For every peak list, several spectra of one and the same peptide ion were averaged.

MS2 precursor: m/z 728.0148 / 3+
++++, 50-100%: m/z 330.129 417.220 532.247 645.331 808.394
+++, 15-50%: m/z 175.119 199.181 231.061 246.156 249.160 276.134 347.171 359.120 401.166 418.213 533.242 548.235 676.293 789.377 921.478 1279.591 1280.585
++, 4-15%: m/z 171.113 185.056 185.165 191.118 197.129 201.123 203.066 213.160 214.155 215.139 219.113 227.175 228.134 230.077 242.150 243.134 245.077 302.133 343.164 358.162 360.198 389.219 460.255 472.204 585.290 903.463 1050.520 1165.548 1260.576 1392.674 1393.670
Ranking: {"DDVAFQIIN(deam)DELYLDGNAR": "99%"}
PTMs: deamidation on N9
Molecular formula: C95H144N24O35
Calculated monoisotopic mass: 2181.0226 Da
Intensity explained: 82%
Bond coverage: 17 of 18
Order taken from the database: none
Annotated peaks:
171.113 → internal VA
175.119 → y1
191.118 → internal AF-CO
199.181 → internal II-CO
203.066 → a2
214.155 → internal QI-CO
215.139 → internal EL-CO
219.113 → internal AF
227.175 → internal II
231.061 → b2
242.150 → internal QI
243.134 → internal EL
245.077 → internal DE
246.156 → y2
276.134 → internal FQ
302.133 → a3
330.129 → b3
347.171 → internal AFQ
358.162 → internal DEL
360.198 → y3
389.219 → internal FQI
401.166 → b4
417.220 → y4
460.255 → internal AFQI
532.247 → y5
533.242 → y5 13C
548.235 → b5
645.331 → y6
676.293 → b6
789.377 → b7
808.394 → y7
903.463 → y8-H2O
921.478 → y8
1050.520 → y9
1165.548 → y10
1280.585 → y11
1393.670 → y12

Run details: Organism: Escherichia coli. Fragmentation was carried out by HCD.